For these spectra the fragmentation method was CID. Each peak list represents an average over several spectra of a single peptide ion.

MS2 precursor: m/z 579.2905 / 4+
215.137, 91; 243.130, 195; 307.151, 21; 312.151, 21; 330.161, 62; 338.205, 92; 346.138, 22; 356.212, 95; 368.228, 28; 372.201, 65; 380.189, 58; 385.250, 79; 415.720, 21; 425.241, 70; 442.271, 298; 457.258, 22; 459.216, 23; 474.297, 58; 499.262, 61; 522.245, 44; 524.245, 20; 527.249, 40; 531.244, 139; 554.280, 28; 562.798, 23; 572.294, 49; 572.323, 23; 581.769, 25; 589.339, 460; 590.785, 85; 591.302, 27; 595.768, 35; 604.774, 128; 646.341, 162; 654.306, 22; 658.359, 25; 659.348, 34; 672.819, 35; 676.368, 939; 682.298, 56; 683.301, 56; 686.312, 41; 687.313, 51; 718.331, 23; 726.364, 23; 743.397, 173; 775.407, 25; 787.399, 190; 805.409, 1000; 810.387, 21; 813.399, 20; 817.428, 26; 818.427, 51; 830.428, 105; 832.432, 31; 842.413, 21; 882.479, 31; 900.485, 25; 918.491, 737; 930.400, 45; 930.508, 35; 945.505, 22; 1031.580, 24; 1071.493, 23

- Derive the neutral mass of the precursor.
  Applying (m/z − 1.00728) × 4 yields 2313.133 Da.

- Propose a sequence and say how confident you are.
  HPYFHPPANFYISPGDVSLR
Confidence in the match: 0.99

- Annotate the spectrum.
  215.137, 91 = ?; 243.130, 195 = ?; 307.151, 21 = ?; 312.151, 21 = ?; 330.161, 62 = ?; 338.205, 92 = ?; 346.138, 22 = ?; 356.212, 95 = ?; 368.228, 28 = ?; 372.201, 65 = y(7)++; 380.189, 58 = internal PPAN; 385.250, 79 = ?; 415.720, 21 = y(8)++; 425.241, 70 = ?; 442.271, 298 = ?; 457.258, 22 = ?; 459.216, 23 = ?; 474.297, 58 = y(4)+; 499.262, 61 = ?; 522.245, 44 = b(9)-H2O++; 524.245, 20 = ?; 527.249, 40 = b(4)-H2O+; 531.244, 139 = b(9)++; 554.280, 28 = ?; 562.798, 23 = ?; 572.294, 49 = y(5)-NH3+; 572.323, 23 = ?; 581.769, 25 = ?; 589.339, 460 = y(5)+; 590.785, 85 = ?; 591.302, 27 = ?; 595.768, 35 = b(10)-H2O++; 604.774, 128 = b(10)++; 646.341, 162 = y(6)+; 654.306, 22 = a(5)+; 658.359, 25 = ?; 659.348, 34 = ?; 672.819, 35 = ?; 676.368, 939 = ?; 682.298, 56 = b(5)+; 683.301, 56 = ?; 686.312, 41 = b(11)++; 687.313, 51 = ?; 718.331, 23 = ?; 726.364, 23 = y(19)+++; 743.397, 173 = y(7)+; 775.407, 25 = ?; 787.399, 190 = ?; 805.409, 1000 = ?; 810.387, 21 = ?; 813.399, 20 = y(8)-NH3+; 817.428, 26 = ?; 818.427, 51 = ?; 830.428, 105 = y(8)+; 832.432, 31 = ?; 842.413, 21 = ?; 882.479, 31 = ?; 900.485, 25 = ?; 918.491, 737 = ?; 930.400, 45 = ?; 930.508, 35 = ?; 945.505, 22 = ?; 1031.580, 24 = ?; 1071.493, 23 = ?

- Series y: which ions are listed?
  y4, y5, y6, y7, y8 and y19.

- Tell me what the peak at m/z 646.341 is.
  You are looking at y(6)+ at m/z 646.341, which corresponds to the last 6 residues (GDVSLR), charge 1+.